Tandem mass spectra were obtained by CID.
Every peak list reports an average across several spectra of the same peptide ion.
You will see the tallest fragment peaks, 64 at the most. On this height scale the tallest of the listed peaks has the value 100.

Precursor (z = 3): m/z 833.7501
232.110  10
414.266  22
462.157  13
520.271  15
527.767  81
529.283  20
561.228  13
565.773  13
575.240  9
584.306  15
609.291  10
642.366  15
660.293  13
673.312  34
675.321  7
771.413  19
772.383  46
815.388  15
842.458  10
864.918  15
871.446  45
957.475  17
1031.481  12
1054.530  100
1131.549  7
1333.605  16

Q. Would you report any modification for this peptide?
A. Yes. Mods: carbamidomethylation on C9.

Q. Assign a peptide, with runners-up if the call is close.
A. VMLDDVVVC[Carbamidomethyl]VSDLPDAELDPAVK
Confidence: high, 99%
Runners-up: none in contention

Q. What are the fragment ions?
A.
- 414.266: y4
- 462.157: C[Carbamidomethyl]VSD internal
- 527.767: y10(2+)
- 529.283: y5
- 584.306: y11(2+)
- 642.366: y6
- 673.312: b6
- 771.413: y7
- 772.383: b7
- 842.458: y8
- 871.446: b8
- 957.475: y9
- 1031.481: b9
- 1054.530: y10

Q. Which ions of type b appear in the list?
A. b6, b7, b8 and b9.

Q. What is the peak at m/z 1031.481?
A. mz=1031.481; ion=b9; description=the first 9 residues (VMLDDVVVC), charge 1+

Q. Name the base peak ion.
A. m/z 1054.530 = y10; the last 10 residues (PDAELDPAVK), charge 1+.

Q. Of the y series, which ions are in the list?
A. y4, y5, y6, y7, y8, y9, y10 and y11.